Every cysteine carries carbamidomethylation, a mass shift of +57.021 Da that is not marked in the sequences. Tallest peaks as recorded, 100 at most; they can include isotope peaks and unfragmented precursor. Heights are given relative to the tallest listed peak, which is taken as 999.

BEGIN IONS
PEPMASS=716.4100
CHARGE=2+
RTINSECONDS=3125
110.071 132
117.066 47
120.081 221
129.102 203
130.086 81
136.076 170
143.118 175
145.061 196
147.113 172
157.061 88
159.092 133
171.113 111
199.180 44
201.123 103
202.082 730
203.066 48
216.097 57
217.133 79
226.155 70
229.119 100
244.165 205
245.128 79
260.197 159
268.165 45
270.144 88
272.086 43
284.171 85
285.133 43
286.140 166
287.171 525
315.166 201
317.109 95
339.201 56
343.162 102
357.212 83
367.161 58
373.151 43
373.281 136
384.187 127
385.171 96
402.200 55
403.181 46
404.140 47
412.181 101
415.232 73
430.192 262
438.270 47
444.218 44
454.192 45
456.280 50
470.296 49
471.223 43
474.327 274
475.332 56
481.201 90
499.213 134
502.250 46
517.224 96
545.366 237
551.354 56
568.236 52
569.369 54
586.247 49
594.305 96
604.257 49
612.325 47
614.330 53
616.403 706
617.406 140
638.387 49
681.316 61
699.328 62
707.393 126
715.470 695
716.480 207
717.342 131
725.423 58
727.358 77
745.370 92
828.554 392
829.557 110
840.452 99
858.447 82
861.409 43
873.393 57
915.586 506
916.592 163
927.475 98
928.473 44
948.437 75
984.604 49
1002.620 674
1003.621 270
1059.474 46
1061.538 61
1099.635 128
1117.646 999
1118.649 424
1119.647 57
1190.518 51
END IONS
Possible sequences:
  SGGLDSSLVAATLLK [90%]
Mods: none | Chemical formula: C62H110N16O22 | Calculated mass: 1430.7981 Da | Protein match: Asparagine synthetase [glutamine-hydrolyzing] (ASNS, P08243) | Protein positions: 258-272 | Species: Homo sapiens | Residues the ladder does not order: S1-G2, L8-V9
Explained peaks: 147.113: y1, 260.197: y2, 373.281: y3, 474.327: y4, 545.366: y5, 616.403: y6, 828.554: y8, 915.586: y9, 1002.620: y10, 1117.646: y11, 145.061: b2, 202.082: b3, 315.166: b4, 430.192: b5, 517.224: b6, 604.257: b7, 129.102: y1-H2O, 130.086: y1-NH3, 984.604: y10-H2O, 1099.635: y11-H2O, 412.181: b5-H2O, 499.213: b6-H2O, 586.247: b7-H2O, 699.328: b8-H2O, 117.066: a2, 287.171: a4, 402.200: a5, 143.118: internal GL-CO, 171.113: internal GL, 201.123: internal SL, 203.066: internal DS, 229.119: internal LD, 286.140: internal GLD, 343.162: internal GGLD, 357.212: internal AATL, 403.181: internal LDSS, 475.332: y4 M+1, 617.406: y6 M+1, 829.557: y8 M+1, 916.592: y9 M+1, 1003.621: y10 M+1, 1118.649: y11 M+1, 1119.647: y11 M+2
Probably mixed in: ADWLSHYWMPK [z=2] - 244.165: y2, 373.151: b3, 861.409: y6, 873.393: b7, 948.437: y7, 1059.474: b8

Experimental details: The origin of the sample is Homo sapiens. Fragmentation method: HCD.